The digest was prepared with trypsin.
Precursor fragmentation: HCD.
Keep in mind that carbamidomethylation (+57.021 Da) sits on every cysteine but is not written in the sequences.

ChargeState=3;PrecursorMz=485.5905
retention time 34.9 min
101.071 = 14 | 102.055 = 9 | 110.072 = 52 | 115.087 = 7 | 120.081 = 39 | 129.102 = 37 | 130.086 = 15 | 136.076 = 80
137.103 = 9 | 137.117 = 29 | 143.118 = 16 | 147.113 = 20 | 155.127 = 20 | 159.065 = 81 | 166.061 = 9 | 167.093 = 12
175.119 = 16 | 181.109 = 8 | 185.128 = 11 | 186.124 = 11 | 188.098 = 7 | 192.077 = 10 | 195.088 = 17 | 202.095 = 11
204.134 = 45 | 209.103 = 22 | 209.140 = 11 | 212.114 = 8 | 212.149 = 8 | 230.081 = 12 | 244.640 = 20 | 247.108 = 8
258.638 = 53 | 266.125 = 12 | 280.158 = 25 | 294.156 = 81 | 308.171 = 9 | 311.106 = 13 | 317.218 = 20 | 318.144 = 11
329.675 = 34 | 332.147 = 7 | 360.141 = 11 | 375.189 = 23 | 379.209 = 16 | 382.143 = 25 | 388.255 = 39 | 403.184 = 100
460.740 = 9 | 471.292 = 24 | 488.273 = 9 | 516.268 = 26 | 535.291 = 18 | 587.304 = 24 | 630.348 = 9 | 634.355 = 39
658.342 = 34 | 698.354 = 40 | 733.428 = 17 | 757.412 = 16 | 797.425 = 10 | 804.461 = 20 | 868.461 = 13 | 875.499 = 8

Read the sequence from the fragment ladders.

The uncharged mass of the precursor at m/z 485.5905 (3+) is 1453.750 Da.

y series, read from the C-terminus, starting from water plus a proton (19.018):
y1 147.113: +128.095 = K
y2 204.134: +57.021 = G
y3 317.218: +113.084 = L/I
y4 388.255: +71.037 = A
y5 535.291: +147.036 = M(+15.99)
y6 698.354: +163.063 = Y
y7 797.425: +99.071 = V
y8 868.461: +71.036 = A
Last y ion to whole peptide (MH+): 586.30 = a gap, left open

Start at 1.007 (a proton) and follow the b series from the N-terminus:
b2 209.103: +208.096 = a gap (could be A + H, in either order)
b3 266.125: +57.022 = G
b4 403.184: +137.059 = H
b5 516.268: +113.084 = L/I
b6 587.304: +71.036 = A
b7 658.342: +71.038 = A
b8 757.412: +99.070 = V

Sequence with mass gaps: [208.096 Da]GHLAAVYM(+15.99)ALGK. L stands for leucine or isoleucine, which have the same mass.

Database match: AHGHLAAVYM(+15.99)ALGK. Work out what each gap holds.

- AH: calculated 208.096, observed 208.096
Calculated mass 1453.750 Da; observed 1453.750 Da.

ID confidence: 0.99
Labelled peaks: 110.072 -> Imm-H | 129.102 -> y1-H2O | 130.086 -> y1-NH3 | 136.076 -> Imm-Y | 147.113 -> y1 | 167.093 -> int(HG-CO) | 181.109 -> a2 | 185.128 -> int(LA) | 186.124 -> y2-H2O | 195.088 -> int(HG) | 202.095 -> b4++ | 204.134 -> y2 | 209.103 -> b2 | 258.638 -> b5++ | 266.125 -> b3 | 294.156 -> b6++ | 308.171 -> int(GHL) | 311.106 -> int(YM(+15.99)) | 317.218 -> y3 | 329.675 -> b7++ | 332.147 -> int(HGH) | 375.189 -> a4 | 379.209 -> b8++ | 382.143 -> int(YM(+15.99)A) | 388.255 -> y4 | 403.184 -> b4 | 460.740 -> b9++ | 471.292 -> y5-CH4SO | 488.273 -> a5 | 516.268 -> b5 | 535.291 -> y5 | 587.304 -> b6 | 630.348 -> a7 | 634.355 -> y6-CH4SO | 658.342 -> b7 | 698.354 -> y6 | 733.428 -> y7-CH4SO | 757.412 -> b8 | 797.425 -> y7 | 804.461 -> y8-CH4SO | 868.461 -> y8 | 875.499 -> y9-CH4SO